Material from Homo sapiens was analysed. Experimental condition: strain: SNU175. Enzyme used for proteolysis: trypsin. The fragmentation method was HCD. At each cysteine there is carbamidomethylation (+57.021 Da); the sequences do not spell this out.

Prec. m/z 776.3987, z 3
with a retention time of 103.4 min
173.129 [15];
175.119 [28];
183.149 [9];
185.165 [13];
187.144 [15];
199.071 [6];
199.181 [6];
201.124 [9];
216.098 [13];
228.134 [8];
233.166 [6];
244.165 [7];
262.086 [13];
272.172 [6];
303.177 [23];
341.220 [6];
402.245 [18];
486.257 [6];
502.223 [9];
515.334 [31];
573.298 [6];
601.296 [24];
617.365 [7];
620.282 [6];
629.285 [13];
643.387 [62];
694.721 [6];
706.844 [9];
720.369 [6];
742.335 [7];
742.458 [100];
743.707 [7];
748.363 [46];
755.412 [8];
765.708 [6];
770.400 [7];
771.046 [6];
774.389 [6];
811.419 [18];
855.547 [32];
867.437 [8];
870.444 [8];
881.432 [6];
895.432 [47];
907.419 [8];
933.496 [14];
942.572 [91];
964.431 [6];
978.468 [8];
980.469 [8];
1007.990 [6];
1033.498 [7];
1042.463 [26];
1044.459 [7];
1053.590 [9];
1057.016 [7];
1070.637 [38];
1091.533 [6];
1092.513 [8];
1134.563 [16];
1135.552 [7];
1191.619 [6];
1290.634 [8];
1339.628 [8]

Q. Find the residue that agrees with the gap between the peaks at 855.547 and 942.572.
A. A residue mass of 87.032, that of serine (S), matches the observed gap of 87.025.

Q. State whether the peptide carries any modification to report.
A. Yes. Modification list: oxidation on M8.

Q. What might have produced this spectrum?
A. SEREVFFM(+15.99)NTQSIVQLVQR
Probability correct: 0.99
Also possible: none found

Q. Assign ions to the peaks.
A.
173.129	internal SI-CO
175.119	y1
199.071	b2-H2O
201.124	internal SI
216.098	internal NT
228.134	internal VQ
262.086	internal M(+15.99)N
303.177	y2
341.220	internal IVQ
402.245	y3
502.223	b4
515.334	y4
573.298	a5
601.296	b5
620.282	b10-H2O 2+
629.285	b10 2+
643.387	y5
720.369	a6
742.458	y6
748.363	b6
770.400	precursor-H2O 3+
855.547	y7
867.437	a7
895.432	b7
942.572	y8
978.468	b8-CH4SO
1042.463	b8
1053.590	y9-NH3
1070.637	y9
1092.513	b9-CH4SO

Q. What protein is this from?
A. Acetyl-CoA carboxylase 1 (ACACA, Q13085), residues 956 to 974.

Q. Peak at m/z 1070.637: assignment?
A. You are looking at y9 at m/z 1070.637, which corresponds to the last 9 residues (QSIVQLVQR), charge 1+.